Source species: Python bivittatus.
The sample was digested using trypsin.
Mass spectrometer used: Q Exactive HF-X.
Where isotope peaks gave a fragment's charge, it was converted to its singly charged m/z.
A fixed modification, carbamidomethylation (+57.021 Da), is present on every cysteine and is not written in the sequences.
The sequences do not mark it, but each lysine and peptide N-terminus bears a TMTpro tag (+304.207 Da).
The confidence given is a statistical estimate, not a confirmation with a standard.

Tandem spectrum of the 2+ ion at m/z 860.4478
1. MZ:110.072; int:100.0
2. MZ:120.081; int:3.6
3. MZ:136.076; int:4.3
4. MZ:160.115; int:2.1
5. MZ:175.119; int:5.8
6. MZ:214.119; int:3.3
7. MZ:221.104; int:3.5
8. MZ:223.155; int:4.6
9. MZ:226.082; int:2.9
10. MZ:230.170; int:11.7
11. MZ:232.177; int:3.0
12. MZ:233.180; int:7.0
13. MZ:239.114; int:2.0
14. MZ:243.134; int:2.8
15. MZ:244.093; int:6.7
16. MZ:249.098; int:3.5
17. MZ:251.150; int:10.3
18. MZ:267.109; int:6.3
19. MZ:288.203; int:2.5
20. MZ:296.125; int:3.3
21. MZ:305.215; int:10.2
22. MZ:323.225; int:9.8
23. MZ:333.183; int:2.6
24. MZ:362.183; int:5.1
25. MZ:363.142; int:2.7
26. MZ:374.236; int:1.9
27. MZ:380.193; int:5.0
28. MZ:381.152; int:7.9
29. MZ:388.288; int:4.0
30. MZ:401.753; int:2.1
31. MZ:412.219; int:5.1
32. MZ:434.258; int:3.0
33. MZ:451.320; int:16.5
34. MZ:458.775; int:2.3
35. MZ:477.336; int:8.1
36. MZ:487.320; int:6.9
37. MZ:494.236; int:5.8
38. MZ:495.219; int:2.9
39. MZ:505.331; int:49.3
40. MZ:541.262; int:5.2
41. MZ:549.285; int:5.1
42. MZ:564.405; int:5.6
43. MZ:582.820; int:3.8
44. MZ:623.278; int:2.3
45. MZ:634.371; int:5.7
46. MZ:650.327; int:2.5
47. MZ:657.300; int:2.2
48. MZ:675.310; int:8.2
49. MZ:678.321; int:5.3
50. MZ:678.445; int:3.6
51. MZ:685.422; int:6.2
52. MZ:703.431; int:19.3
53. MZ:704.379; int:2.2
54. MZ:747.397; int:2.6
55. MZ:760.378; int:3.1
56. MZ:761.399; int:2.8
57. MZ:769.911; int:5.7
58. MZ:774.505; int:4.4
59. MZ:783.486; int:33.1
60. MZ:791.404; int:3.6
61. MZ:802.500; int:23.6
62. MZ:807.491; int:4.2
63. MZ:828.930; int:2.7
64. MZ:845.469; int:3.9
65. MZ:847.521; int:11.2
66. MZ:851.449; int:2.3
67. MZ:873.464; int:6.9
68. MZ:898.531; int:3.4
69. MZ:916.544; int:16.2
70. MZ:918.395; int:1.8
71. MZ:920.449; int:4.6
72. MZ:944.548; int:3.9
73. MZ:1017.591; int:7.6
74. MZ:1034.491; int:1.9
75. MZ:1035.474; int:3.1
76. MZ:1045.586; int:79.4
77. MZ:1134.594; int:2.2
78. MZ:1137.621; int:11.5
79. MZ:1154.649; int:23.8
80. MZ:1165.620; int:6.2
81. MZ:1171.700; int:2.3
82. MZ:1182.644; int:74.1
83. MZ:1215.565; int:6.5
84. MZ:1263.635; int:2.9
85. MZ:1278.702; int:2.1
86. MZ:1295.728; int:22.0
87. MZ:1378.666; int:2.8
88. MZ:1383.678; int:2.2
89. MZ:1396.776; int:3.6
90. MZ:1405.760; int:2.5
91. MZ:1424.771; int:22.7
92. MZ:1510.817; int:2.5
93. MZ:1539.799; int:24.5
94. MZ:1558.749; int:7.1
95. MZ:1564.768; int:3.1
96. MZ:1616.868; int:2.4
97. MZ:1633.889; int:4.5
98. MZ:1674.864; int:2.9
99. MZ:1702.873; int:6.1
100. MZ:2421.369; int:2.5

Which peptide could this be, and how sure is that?
SIPTVNEHLENY
Match probability: 99%

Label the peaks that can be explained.
110.07 [imm. H], 136.08 [imm. Y], 214.12 [VN internal], 223.16 [HL-CO internal], 226.08 [NE-H2O internal], 239.11 [EH-CO internal], 243.13 [LE internal], 244.09 [NE internal], 249.10 [EH-H2O internal], 251.15 [HL internal], 267.11 [EH internal], 296.13 [y2], 305.22 [tag ion], 362.18 [EHL-H2O internal], 363.14 [NEH-H2O internal], 380.19 [EHL internal], 381.15 [NEH internal], 412.22 [PTVN internal], 477.34 [a2], 487.32 [b2-H2O], 494.24 [NEHL internal], 505.33 [b2], 541.26 [PTVNE internal], 582.82 [b8-H2O 2+], 657.30 [y5-H2O], 675.31 [y5], 678.32 [PTVNEH internal], 685.42 [b4-H2O], 703.43 [b4], 704.38 [b10-NH3 2+], 761.40 [b11-NH3 2+], 769.91 [b11 2+], 774.51 [a5], 802.50 [b5], 851.45 [parent-H2O 2+], 898.53 [b6-H2O], 916.54 [b6], 918.40 [y7], 1017.59 [a7], 1045.59 [b7], 1154.65 [a8], 1165.62 [b8-NH3], 1182.64 [b8], 1215.57 [y10], 1278.70 [b9-NH3], 1295.73 [b9], 1396.78 [a10], 1424.77 [b10]